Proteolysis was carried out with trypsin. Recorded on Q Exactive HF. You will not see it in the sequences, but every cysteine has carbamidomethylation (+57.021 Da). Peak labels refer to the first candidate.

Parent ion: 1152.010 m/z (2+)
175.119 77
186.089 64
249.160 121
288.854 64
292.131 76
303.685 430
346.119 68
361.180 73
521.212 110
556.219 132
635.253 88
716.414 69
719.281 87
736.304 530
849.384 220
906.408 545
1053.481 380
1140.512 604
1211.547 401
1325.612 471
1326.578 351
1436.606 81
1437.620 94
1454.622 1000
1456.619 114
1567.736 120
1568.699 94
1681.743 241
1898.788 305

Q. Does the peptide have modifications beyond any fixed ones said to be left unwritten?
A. No reportable modification.

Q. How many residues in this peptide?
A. 20 residues in total.

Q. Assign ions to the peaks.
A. 175.119 y1 +R, 361.180 y3 +GE, 521.212 y4 +C, 635.253 y5 +N, 906.408 y8 +GLT, 1053.481 y9 +F, 1140.512 y10 +S, 1211.547 y11 +A, 1325.612 y12 +N, 1681.743 y15 +NIE, 1898.788 y17 +GC, 736.304 b6, 849.384 b7 +I, 1454.622 b13, 1567.736 b14 +L, 719.281 b6-NH3, 1436.606 b13-H2O, 1437.620 b13-NH3, 249.160 a2, 186.089 internal QG, 292.131 internal YQ, 346.119 internal QGC

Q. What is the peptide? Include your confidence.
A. IYQGCNIENASFGLTNCGER (prob. 99%)

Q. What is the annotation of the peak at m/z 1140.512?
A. Ion y10 is the peak at m/z 1140.512: the last 10 residues (SFGLTNCGER), charge 1+.

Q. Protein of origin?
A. Cytidine deaminase (IGS65_002660, A0AAX1K3L4), residues 36 to 55.

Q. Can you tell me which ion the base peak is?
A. That's b13 at m/z 1454.622, in other words the first 13 residues (IYQGCNIENASFG), charge 1+.